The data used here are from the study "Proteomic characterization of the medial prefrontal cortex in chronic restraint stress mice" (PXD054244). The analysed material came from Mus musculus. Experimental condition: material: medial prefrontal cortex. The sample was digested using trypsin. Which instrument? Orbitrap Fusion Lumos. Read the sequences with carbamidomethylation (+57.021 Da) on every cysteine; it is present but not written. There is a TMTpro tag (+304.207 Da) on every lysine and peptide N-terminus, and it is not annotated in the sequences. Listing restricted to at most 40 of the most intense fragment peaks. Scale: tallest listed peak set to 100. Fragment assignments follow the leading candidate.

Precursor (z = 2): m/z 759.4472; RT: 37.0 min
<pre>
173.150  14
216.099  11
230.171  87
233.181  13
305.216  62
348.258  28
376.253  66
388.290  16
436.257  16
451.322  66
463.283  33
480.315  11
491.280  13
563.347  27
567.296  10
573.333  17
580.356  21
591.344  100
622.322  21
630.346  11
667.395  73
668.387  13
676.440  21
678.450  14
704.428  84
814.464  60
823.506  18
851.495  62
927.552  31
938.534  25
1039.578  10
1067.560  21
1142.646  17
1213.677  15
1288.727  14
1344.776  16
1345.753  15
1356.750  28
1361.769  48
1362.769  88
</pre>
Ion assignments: 451.322 y1 +K | 580.356 y2 +E | 667.395 y3 +S | 814.464 y4 +F | 927.552 y5 +L | 1142.646 y7 +SQ | 376.253 b1 +A | 463.283 b2 +S | 591.344 b3 +Q | 704.428 b4 +L | 851.495 b5 +F | 938.534 b6 +S | 1067.560 b7 +E | 573.333 b3-H2O | 348.258 a1 | 563.347 a3 | 823.506 a5 | 1039.578 a7 | 216.099 internal SQ | 305.216 cleaved tag
Potential peptides:
1. ASQLFSEK [near certain]
Calculated mass: 1516.8746 Da | Mass error: +3.4 ppm | Share of listed intensity explained: 63% | From protein: Endophilin-A3 (Sh3gl3, Q62421) | Location: 13-20 | Organism: Mus musculus | Precursor neutral mass: 1516.880 Da